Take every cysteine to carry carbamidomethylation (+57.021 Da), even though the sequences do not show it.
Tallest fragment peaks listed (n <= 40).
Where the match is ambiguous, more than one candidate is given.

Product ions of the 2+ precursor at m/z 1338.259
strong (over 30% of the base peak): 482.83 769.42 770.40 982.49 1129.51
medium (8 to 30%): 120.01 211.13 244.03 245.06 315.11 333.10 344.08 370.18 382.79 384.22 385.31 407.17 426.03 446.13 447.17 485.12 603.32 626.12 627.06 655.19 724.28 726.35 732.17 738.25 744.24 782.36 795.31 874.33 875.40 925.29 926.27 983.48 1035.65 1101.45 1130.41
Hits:
1. AVAQLGWQQPTLIQSTAIPLLLEGK: 0.90
Calculated monoisotopic mass: 2674.5058 Da | Explained intensity: 35% | Cleavages seen: 6 of 24 | Organism: Drosophila melanogaster | Precursor neutral mass: 2674.503 Da
What each peak is:
- y7, 769.42
- y7 isotope, 770.40
- b9, 982.49
- y4, 446.13
- y3-H2O, 315.11
- b9 isotope, 983.48
- b4, 370.18
- y3, 333.10
- b7, 726.35

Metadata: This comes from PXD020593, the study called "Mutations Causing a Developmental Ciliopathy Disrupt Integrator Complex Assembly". Species in the dataset: Drosophila melanogaster and Homo sapiens. The protease used was trypsin. For these measurements the instrument was Orbitrap Fusion. Fragments were measured at unit resolution, so match them within 0.5 m/z.